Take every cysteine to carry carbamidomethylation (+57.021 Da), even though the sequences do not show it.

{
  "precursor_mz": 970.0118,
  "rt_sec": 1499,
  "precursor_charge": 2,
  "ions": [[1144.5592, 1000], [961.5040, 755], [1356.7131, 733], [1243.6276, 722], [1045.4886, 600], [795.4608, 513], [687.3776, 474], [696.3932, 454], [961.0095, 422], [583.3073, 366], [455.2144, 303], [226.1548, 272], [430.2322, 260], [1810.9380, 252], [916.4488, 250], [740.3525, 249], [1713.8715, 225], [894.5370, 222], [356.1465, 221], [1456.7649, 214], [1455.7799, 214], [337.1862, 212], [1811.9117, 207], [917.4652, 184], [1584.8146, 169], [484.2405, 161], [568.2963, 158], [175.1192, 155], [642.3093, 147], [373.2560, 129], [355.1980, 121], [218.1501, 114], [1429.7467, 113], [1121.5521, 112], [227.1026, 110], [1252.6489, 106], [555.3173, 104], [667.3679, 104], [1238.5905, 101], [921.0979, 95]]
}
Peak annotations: 175.1192 y1; 373.2560 y3; 687.3776 y6; 916.4488 y8; 1045.4886 y9; 1144.5592 y10; 1243.6276 y11; 1356.7131 y12; 1455.7799 y13; 1584.8146 y14; 1713.8715 y15; 226.1548 b2; 355.1980 b3; 484.2405 b4; 583.3073 b5; 696.3932 b6; 795.4608 b7; 894.5370 b8; 1252.6489 b11; 337.1862 b3-18; 555.3173 a5; 961.0095 p-18^2; 961.5040 p-17^2; 227.1026 internal PE; 356.1465 internal PEE; 455.2144 internal PEEV; 568.2963 internal PEEVL; 667.3679 internal PEEVLV
Putative peptide: KPEEVLVVENDQGEVVR - 98%
Modified residues: none | Formula: C83H139N23O30 | Calculated mass: 1938.0058 Da | Error: +1.7 ppm | Matched intensity: 82% | Protein match: Exportin-1 (XPO1, O14980) | Neutral mass: 1938.009 Da

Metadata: Source species: Homo sapiens. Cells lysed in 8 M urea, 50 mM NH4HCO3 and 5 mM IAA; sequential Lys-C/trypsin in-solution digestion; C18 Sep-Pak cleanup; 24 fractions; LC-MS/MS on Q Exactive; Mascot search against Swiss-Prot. The sample: run type: fraction series; strain: Hep3B; material: cells; health: hepatocellular carcinoma; method: Q Exactive, data-dependent LC-MS/MS; fraction: fraction 18. The fragmentation method was HCD.